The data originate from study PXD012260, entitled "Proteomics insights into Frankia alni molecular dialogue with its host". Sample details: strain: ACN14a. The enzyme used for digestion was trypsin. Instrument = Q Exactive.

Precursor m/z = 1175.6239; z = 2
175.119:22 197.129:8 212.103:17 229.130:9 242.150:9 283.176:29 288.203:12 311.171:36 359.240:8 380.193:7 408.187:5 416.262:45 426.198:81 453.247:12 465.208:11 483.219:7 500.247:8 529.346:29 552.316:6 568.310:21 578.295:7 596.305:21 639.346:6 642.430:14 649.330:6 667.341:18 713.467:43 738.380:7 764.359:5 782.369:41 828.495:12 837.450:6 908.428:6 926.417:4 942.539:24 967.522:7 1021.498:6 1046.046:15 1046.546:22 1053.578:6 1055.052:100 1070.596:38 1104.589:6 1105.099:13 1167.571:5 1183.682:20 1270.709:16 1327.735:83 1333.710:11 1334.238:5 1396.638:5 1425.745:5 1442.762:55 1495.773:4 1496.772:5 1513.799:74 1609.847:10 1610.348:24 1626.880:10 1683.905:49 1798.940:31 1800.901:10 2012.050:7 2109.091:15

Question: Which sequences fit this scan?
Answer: AAVPGGVDGLADGSIQNDALLGAIR - high

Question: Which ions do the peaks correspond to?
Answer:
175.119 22 y1
197.129 8 internal-VP
212.103 17 internal-PGG
229.130 9 n/a
242.150 9 b3
283.176 29 n/a
288.203 12 y2
311.171 36 internal-VPGG
359.240 8 y3
380.193 7 n/a
408.187 5 n/a
416.262 45 y4
426.198 81 internal-PGGVD
453.247 12 b6
465.208 11 n/a
483.219 7 internal-PGGVDG
500.247 8 n/a
529.346 29 y5
552.316 6 b7
568.310 21 n/a
578.295 7 n/a
596.305 21 n/a
639.346 6 a8
642.430 14 y6
649.330 6 b8-H2O
667.341 18 b8
713.467 43 y7
738.380 7 n/a
764.359 5 n/a
782.369 41 n/a
828.495 12 y8
837.450 6 b10
908.428 6 n/a
926.417 4 n/a
942.539 24 y9
967.522 7 n/a
1021.498 6 n/a
1046.046 15 y22-H2O++
1046.546 22 y22-NH3++
1053.578 6 y10-NH3
1055.052 100 y22++
1070.596 38 y10
1104.589 6 y23++
1105.099 13 y23++ iso1
1167.571 5 b14
1183.682 20 y11
1270.709 16 y12
1327.735 83 y13
1333.710 11 n/a
1334.238 5 n/a
1396.638 5 n/a
1425.745 5 y14-NH3
1442.762 55 y14
1495.773 4 n/a
1496.772 5 y15-NH3
1513.799 74 y15
1609.847 10 y16-NH3
1610.348 24 n/a
1626.880 10 y16
1683.905 49 y17
1798.940 31 y18
1800.901 10 n/a
2012.050 7 y21
2109.091 15 y22

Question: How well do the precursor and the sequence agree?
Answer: With a calculated m/z of 1175.6217, the error comes to +1.9 ppm.

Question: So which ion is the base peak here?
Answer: m/z 1055.052: y22++, the last 22 residues (PGGVDGLADGSIQNDALLGAIR), charge 2+.

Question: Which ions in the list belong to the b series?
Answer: b3, b6, b7, b8, b10 and b14.

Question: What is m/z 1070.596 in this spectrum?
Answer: You are looking at y10 at m/z 1070.596, which corresponds to the last 10 residues (QNDALLGAIR), charge 1+.